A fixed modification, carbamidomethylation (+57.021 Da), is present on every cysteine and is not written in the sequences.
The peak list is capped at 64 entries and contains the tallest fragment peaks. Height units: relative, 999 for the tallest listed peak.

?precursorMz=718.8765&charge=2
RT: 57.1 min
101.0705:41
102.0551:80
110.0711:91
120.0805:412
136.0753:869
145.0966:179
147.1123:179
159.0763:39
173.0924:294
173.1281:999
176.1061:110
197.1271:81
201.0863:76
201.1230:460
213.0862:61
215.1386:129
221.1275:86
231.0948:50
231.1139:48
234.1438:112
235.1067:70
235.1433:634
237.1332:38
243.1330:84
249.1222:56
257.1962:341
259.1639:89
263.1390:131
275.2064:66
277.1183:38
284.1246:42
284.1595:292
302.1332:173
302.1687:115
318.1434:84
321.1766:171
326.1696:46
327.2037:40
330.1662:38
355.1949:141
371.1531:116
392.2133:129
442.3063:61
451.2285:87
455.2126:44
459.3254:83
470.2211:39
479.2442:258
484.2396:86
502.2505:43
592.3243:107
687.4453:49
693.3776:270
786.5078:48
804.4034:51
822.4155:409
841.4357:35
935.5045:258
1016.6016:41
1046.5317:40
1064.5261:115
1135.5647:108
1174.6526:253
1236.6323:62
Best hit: SLTAEIETLSASSK [70%]; or TLSAEIETLSASSK [30%]
Peak identities under the best match: {"147.11": "y1", "234.14": "y2", "321.18": "y3", "392.21": "y4", "479.24": "y5", "592.32": "y6", "693.38": "y7", "822.42": "y8", "935.50": "y9", "1064.53": "y10", "1135.56": "y11", "1236.63": "y12", "201.12": "b2", "302.17": "b3", "502.25": "b5", "804.40": "y8-H2O", "1046.53": "y10-H2O", "284.16": "b3-H2O", "355.19": "b4-H2O", "484.24": "b5-H2O", "173.13": "a2", "145.10": "internal TA-CO", "159.08": "internal SA", "173.09": "internal TA", "197.13": "internal LT-H2O", "201.09": "internal AE", "213.09": "internal ET-H2O", "215.14": "internal LT", "231.09": "internal ET", "243.13": "internal EI", "284.12": "internal TAE-H2O", "302.13": "internal TAE", "102.06": "imm E"}

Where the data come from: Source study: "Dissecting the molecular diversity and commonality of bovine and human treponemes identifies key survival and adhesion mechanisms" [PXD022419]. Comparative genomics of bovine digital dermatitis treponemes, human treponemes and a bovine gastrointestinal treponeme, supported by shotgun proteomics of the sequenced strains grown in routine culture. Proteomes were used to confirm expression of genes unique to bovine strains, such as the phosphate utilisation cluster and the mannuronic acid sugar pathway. The sample: material: cell pellet. Digest: trypsin. These spectra were measured on Q Exactive.